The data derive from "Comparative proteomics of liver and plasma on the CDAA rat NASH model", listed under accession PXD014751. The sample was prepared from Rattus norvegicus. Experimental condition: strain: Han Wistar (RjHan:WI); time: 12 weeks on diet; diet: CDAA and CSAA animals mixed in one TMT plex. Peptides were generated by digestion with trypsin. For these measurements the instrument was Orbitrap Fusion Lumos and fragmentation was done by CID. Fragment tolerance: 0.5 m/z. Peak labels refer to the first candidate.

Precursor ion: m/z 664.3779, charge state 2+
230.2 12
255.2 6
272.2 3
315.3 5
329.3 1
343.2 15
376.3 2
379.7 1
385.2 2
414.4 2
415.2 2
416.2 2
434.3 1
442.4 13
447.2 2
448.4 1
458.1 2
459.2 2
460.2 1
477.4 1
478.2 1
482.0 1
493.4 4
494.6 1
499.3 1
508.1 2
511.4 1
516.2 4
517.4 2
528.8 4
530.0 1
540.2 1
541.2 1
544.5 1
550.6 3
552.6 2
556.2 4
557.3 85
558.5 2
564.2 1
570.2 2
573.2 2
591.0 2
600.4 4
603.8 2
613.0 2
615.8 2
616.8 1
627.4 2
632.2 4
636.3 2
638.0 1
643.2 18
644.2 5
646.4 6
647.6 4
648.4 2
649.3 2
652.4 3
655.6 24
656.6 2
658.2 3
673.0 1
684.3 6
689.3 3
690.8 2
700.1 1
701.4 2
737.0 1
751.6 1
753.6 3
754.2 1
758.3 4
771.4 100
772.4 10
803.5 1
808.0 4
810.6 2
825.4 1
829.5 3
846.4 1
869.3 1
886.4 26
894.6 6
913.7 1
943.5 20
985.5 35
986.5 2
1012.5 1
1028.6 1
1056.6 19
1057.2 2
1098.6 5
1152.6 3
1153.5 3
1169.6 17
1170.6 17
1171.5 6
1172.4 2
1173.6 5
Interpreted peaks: 255.2 [y2-NH3], 272.2 [y2], 315.3 [a1], 343.2 [b1], 414.4 [a2], 442.4 [b2], 493.4 [y10++], 557.3 [b3], 558.5 [b3 M+1], 627.4 [y6], 655.6 [parent-H2O++], 684.3 [y7], 701.4 [b5], 758.3 [b6], 771.4 [y8], 772.4 [y8 M+1], 829.5 [b7], 886.4 [y9], 943.5 [b8], 985.5 [y10], 986.5 [y10 M+1], 1056.6 [b9]
Best candidate: (tmt)-LVDSGGANLPR (0.99)
Modifications: a TMT 6/10/11-plex tag on the N-terminus; Backbone bonds with an ion: 9 of 10; Protein match: Methylcrotonoyl-CoA carboxylase beta chain, mitochondrial (Mccc2, Q5XIT9); Location: 170-180; Peptide ends: one end was not made by the enzyme; Stretches of unproven order: P10-R11